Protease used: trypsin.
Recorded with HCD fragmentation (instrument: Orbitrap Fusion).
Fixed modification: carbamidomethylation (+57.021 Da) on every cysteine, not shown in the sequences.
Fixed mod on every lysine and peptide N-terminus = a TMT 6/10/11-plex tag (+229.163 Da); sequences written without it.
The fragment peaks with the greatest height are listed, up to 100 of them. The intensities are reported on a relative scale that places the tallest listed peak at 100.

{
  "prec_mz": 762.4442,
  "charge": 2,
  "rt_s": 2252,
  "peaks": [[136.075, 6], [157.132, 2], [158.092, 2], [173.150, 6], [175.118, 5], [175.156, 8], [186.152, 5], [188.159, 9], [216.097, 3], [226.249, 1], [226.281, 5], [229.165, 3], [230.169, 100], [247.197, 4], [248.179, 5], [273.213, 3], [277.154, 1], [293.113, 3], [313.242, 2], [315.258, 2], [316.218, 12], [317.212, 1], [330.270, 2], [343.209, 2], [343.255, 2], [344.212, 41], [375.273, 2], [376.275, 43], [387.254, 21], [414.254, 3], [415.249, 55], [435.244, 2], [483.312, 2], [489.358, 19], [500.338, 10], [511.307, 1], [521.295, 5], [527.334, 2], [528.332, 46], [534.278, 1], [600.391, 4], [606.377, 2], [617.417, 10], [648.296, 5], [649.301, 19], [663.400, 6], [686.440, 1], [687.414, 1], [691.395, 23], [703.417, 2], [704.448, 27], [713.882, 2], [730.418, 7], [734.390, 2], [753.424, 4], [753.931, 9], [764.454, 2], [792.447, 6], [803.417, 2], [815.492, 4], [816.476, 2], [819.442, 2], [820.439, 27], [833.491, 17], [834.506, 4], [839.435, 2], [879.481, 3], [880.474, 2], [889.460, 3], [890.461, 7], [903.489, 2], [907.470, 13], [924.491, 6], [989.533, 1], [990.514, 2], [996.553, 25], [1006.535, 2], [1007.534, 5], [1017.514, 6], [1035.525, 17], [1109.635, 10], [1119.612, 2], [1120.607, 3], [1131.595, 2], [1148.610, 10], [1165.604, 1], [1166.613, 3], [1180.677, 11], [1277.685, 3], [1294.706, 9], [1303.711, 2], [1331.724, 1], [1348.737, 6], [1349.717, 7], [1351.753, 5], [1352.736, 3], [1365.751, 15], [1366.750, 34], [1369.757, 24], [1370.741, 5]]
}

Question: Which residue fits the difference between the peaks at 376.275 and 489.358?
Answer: Gap 113.083: leucine or isoleucine (L/I), residue mass 113.084.

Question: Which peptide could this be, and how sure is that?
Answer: NALYESQLK
Confidence: 99%

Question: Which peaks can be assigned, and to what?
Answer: Imm-Y at 136.075, SQ internal at 216.097, intact tag at 230.169, LY internal at 277.154, YE internal at 293.113, a1 at 316.218, b1 at 344.212, y1 at 376.275, a2 at 387.254, b2 at 415.249, y2 at 489.358, a3 at 500.338, b3-NH3 at 511.307, b3 at 528.332, y3-NH3 at 600.391, y3 at 617.417, a4 at 663.400, y4-H2O at 686.440, b4 at 691.395, y4 at 704.448, p-NH3++ at 753.931, a5 at 792.447, b5-NH3 at 803.417, b5 at 820.439, y5 at 833.491, b6-H2O at 889.460, b6 at 907.470, y6 at 996.553, a7 at 1007.534, b7-H2O at 1017.514, b7 at 1035.525, y7 at 1109.635, b8 at 1148.610, y8 at 1180.677

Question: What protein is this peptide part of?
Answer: Transmembrane protein 181 (TMEM181, Q9P2C4), residues 424 to 432.

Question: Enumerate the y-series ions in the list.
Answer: y1, y2, y3, y4, y5, y6, y7 and y8.

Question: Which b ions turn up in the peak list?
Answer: b1, b2, b3, b4, b5, b6, b7 and b8.